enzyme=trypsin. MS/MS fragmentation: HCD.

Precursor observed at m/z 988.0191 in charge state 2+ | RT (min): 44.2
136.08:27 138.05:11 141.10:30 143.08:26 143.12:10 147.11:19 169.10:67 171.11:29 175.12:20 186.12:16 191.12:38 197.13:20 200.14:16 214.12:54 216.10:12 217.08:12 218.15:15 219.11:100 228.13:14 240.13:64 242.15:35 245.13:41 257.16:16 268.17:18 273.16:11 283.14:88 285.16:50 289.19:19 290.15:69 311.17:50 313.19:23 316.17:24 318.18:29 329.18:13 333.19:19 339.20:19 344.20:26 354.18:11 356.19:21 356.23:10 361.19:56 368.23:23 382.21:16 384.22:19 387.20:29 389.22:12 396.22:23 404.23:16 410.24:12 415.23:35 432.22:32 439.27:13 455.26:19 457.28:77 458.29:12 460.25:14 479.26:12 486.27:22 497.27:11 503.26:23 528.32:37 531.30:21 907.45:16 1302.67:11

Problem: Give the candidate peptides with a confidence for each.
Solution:
- FAVAAAAAPANITYDAPAAAK, almost certain, 99%

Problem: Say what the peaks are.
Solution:
- imm Y, 136.08
- y1, 147.11
- a2, 191.12
- y2-H2O, 200.14
- AAA internal, 214.12
- y2, 218.15
- b2, 219.11
- AAP internal, 240.13
- AVA internal, 242.15
- PAN internal, 283.14
- AAAA internal, 285.16
- y3, 289.19
- AAAP internal, 311.17
- AVAA internal, 313.19
- b3, 318.18
- NIT internal, 329.18
- APAN internal, 354.18
- b4, 389.22
- PANI internal, 396.22
- y5, 457.28
- b5, 460.25
- PANIT internal, 497.27
- y6, 528.32
- b6, 531.30
- y9, 907.45
- y13, 1302.67

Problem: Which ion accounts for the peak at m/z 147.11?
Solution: Peak at m/z 147.11, assigned y1: the last residue (K), charge 1+.

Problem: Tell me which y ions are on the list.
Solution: y1, y2, y3, y5, y6, y9 and y13.

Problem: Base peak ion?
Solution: The ion b2 gives the peak at m/z 219.11; it corresponds to the first 2 residues (FA), charge 1+.

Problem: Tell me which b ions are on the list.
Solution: b2, b3, b4, b5 and b6.